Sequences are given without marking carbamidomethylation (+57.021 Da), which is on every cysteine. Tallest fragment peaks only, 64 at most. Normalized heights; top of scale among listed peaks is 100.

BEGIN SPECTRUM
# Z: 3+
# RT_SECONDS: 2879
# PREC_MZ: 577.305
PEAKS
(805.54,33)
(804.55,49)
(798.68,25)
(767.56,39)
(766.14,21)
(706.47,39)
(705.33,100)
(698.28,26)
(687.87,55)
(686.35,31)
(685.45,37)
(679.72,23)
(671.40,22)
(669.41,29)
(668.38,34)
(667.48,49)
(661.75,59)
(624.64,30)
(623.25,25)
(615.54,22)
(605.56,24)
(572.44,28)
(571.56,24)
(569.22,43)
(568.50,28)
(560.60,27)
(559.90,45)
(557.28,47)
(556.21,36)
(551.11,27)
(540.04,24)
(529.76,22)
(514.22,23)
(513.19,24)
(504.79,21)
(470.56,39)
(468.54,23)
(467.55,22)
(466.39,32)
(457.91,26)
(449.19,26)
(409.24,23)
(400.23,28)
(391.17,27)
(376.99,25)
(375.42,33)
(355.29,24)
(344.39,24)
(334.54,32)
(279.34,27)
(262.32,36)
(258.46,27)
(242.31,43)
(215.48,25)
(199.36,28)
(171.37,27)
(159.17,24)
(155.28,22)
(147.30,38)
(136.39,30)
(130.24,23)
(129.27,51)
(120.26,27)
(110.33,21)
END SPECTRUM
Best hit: EKDLAQLQVQSDLDK, 99%
Intensity explained: 34%; Bond coverage: 11 of 14; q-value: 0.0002; Species: Mus musculus; Stretches of unproven order: E1-K2, Q10-D12
Peak identities: 129.27 y1-H2O, 147.30 y1, 258.46 b2, 262.32 y2, 279.34 b5++, 355.29 b3-H2O, 375.42 y3, 557.28 b5, 571.56 precursor-H2O+++, 623.25 y11++, 667.48 b6-H2O, 679.72 y12++, 685.45 b6, 705.33 y6, 706.47 y6 13C, 798.68 b7, 804.55 y7, 805.54 y7 13C

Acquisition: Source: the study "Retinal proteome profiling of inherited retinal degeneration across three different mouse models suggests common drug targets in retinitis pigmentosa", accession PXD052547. This sample is of Mus musculus origin. Sample details: material: retina; genotype: RhoP23H/WT heterozygous; health: retinitis pigmentosa model (autosomal dominant). Proteolysis was carried out with trypsin. Recorded with HCD fragmentation (instrument: Orbitrap Fusion Lumos). Fragment tolerance: 0.5 m/z.